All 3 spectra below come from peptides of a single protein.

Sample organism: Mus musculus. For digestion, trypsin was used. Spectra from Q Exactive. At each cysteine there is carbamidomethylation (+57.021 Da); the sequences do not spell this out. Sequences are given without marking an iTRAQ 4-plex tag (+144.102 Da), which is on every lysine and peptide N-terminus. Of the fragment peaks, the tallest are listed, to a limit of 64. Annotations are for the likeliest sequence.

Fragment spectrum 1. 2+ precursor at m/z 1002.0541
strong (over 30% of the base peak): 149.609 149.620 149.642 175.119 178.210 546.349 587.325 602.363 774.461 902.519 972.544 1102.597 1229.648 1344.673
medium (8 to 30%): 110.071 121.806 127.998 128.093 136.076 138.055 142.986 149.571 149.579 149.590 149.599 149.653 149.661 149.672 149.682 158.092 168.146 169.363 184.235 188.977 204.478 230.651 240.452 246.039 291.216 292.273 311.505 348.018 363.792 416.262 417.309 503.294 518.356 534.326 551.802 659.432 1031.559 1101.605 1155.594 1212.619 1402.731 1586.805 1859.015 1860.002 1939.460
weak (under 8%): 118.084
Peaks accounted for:
y1: 175.119
y3: 416.262
y4: 503.294
y5: 602.363
y9: 972.544
y11: 1229.648
y12: 1344.673
y14: 1586.805
b1: 417.309
b2: 546.349
b3: 659.432
b4: 774.461
b5: 902.519
b6: 1031.559
b7: 1102.597
b7 2+: 551.802
b8 2+: 587.325
y1-NH3: 158.092
y11-NH3: 1212.619
a2: 518.356
Call: KEIDQEAAVEVSQLR (99%)

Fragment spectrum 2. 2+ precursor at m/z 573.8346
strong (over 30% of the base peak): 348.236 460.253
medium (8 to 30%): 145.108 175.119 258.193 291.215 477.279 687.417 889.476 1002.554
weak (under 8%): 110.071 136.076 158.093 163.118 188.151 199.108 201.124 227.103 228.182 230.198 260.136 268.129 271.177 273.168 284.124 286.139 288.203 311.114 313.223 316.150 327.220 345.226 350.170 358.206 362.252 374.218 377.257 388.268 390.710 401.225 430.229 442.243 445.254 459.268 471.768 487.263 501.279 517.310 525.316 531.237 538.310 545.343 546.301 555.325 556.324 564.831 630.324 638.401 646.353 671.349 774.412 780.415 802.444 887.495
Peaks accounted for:
y1: 291.215
y2: 348.236
y3: 477.279
y5: 687.417
y6: 802.444
y7: 889.476
b1: 258.193
b2: 345.226
b3: 460.253
y3-H2O: 459.268
y4-H2O: 556.324
b3-H2O: 442.243
b4-H2O: 555.325
a1: 230.198
prec-H2O 2+: 564.831
int. PE-CO: 199.108
int. PE: 227.103
int. PEG: 284.124
int. SDI: 316.150
cleaved tag: 145.108
Call: LSDIPEGK (99%)

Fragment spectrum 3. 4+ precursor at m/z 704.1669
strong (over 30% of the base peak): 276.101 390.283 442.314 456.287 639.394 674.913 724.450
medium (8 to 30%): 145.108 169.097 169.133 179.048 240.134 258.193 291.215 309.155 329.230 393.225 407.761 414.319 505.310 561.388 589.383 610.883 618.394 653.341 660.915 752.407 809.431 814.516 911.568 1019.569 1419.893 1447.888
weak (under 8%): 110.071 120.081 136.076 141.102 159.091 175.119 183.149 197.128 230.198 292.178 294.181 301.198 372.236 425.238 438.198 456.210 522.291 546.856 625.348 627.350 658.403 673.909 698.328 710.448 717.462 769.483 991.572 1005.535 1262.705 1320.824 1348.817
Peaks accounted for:
y1: 291.215
y2: 390.283
y3: 505.310
y4: 618.394
y5: 717.462
y6: 814.516
y6 2+: 407.761
y7: 911.568
y7 2+: 456.287
b2: 301.198
b3: 372.236
b7: 769.483
b10 2+: 546.856
b11 2+: 610.883
b12 2+: 639.394
b13: 1348.817
b13 2+: 674.913
b14: 1447.888
b14 2+: 724.450
b20-H2O 2+: 991.572
a13: 1320.824
a14: 1419.893
int. PA-CO: 141.102
int. PA: 169.097
int. VP-CO: 169.133
int. VP: 197.128
int. PAA: 240.134
int. PPV: 294.181
int. PVLD: 425.238
int. PAASE: 456.210
int. PPVLD: 522.291
cleaved tag: 145.108
Call: GVAGALRPLLQGAVPAASEPPVLDVK (99%)

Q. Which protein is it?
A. Cytochrome b-c1 complex subunit Rieske, mitochondrial (Uqcrfs1, Q9CR68).

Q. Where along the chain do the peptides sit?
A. GVAGALRPLLQGAVPAASEPPVLDVK (21-46), LSDIPEGK (156-163), KEIDQEAAVEVSQLR (182-196).

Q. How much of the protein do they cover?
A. 18%, that is 49 of 274 residues.